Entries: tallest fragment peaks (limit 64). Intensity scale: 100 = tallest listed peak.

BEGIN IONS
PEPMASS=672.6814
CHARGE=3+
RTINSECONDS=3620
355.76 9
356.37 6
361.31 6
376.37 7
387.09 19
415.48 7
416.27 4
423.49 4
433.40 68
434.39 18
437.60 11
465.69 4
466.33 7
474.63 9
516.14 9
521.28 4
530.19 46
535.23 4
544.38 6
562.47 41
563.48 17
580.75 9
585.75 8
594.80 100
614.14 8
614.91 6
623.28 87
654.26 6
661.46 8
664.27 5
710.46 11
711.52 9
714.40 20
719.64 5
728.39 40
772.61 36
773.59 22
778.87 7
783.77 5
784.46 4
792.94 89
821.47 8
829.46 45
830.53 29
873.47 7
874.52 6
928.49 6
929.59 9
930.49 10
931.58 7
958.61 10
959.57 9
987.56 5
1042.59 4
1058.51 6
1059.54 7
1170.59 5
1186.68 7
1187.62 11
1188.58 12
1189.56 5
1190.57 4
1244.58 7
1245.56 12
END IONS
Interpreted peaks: 376.37: y1+; 433.40: y2+; 562.47: y3+; 772.61: y5+; 387.09: y5++; 829.46: y6+; 958.61: y7+; 361.31: b1+; 710.46: b4+; 355.76: b4++; 873.47: b5+; 437.60: b5++; 930.49: b6+; 1058.51: b7+; 530.19: b7++; 1187.62: b8+; 1244.58: b9+; 623.28: b9++; 1170.59: b8-NH3+; 614.14: b9-H2O++; 434.39: y2+ M+1; 563.48: y3+ M+1; 773.59: y5+ M+1; 830.53: y6+ M+1; 931.58: b6+ M+1
Proposed peptide: [TMT6plex]-MPHDYGQEGPLEGK[TMT6plex] (confidence 99%)
Modifications: a TMT 6/10/11-plex tag on the N-terminus and a TMT 6/10/11-plex tag on K14; Calculated mass: 2015.0188 Da; Error: +1.8 ppm; Matched intensity: 53%; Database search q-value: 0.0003; Protein match: Nuclear factor NF-kappa-B p105 subunit (NFKB1, P19838); Position in protein: 954-967; Species: Homo sapiens; Neutral mass: 2015.022 Da

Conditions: Material from Homo sapiens was analysed. Conditions of this sample: run type: fraction series; strain: Jurkat; material: cells; health: T-cell acute lymphoblastic leukemia cell line; time: 4 hours; tmt channels: vehicle (DMSO) x3, ALV1 1 µM, ALV2 1 µM; fraction: 7. Peptides were produced with trypsin as the protease. The spectra come from Orbitrap Fusion Lumos, and fragmentation was by CID. Low-resolution MS/MS; allow 0.5 m/z on fragment masses.